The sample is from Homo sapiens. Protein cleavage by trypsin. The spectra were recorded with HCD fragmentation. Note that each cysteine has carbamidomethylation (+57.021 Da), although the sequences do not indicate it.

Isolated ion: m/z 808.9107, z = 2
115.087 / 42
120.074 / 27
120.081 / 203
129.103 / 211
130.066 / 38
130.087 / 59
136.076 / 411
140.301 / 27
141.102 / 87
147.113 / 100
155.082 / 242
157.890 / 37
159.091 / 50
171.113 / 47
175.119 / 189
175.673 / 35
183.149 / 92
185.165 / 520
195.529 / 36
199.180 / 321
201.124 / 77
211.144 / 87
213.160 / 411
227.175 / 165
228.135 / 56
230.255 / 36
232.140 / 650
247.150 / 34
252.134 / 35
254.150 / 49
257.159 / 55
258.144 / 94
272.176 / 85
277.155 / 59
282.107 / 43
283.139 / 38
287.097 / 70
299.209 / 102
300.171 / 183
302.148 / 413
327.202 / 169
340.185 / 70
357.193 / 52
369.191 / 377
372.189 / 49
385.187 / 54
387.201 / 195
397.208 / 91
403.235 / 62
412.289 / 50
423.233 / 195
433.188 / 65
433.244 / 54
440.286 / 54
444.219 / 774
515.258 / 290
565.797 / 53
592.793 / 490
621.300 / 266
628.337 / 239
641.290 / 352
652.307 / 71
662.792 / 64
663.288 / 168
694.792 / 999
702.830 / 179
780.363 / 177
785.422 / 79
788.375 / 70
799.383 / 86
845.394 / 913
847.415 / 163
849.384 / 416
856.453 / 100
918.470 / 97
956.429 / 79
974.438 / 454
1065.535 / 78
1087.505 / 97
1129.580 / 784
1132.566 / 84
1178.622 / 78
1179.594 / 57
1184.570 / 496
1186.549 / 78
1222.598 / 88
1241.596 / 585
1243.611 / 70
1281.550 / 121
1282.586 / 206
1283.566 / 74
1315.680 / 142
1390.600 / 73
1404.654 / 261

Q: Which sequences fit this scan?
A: VLYGPLEGCLAPN[+0.9840]GR, probability 99%

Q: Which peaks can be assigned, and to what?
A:
imm. Y 136.076
internal GP 155.082
y1 175.119
internal PL-28 183.149
a2 185.165
internal PL 211.144
b2 213.160
y2 232.140
internal LY 277.155
internal PLE 340.185
internal GPLE 397.208
b4 433.244
y4 444.219
y5 515.258
y11^2+ 592.793
y12^2+ 621.300
y6 628.337
y13^2+ 702.830
y7 788.375
y8 845.394
y9-18 956.429
y9 974.438
y11 1184.570
y12 1241.596
y13 1404.654

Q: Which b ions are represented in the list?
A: b2 and b4.

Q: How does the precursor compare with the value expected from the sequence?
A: Error +2.5 ppm vs. calculated m/z 808.9087.